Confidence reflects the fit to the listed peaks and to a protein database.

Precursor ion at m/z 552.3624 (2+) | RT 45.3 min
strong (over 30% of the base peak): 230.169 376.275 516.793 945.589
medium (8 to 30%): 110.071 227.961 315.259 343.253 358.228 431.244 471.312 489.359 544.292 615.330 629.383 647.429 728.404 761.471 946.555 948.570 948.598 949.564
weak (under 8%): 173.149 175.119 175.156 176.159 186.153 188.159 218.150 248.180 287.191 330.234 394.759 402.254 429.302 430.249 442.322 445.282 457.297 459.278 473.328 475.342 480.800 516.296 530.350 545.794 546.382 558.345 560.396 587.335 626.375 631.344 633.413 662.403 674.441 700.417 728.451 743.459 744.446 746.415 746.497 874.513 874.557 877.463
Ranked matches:
* (tmt)-GAVTAVK(tmt) | 98%
Modifications: a TMT 6/10/11-plex tag on the N-terminus and a TMT 6/10/11-plex tag on K7 | Elemental formula: C44[13C]8H92N10[15N]2O13 | Theoretical neutral mass: 1102.7116 Da | Mass error: -1.2 ppm | Share of listed intensity explained: 34% | Backbone bonds with an ion: 6 of 6 | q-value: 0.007 | Observed mass: 1102.710 Da
Fragment assignments: {"376.275": "y1", "475.342": "y2", "546.382": "y3", "647.429": "y4", "746.497": "y5", "287.191": "b1", "358.228": "b2", "457.297": "b3", "558.345": "b4", "629.383": "b5", "728.451": "b6", "330.234": "a2", "429.302": "a3", "530.350": "a4", "230.169": "tag ion"}

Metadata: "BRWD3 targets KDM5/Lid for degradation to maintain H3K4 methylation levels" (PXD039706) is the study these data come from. The biological source of the sample is Drosophila melanogaster. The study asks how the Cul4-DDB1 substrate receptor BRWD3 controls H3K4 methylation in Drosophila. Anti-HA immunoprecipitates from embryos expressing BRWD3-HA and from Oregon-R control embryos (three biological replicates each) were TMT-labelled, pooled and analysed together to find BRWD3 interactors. Recorded for this sample: material: embryos; time: 18-24 h after egg laying; extract: anti-HA immunoprecipitation; mixed conditions: BRWD3-HA IP and Oregon-R control IP, 3 replicates each. Proteins were proteolysed with trypsin. Recorded with HCD fragmentation (instrument: Orbitrap Fusion).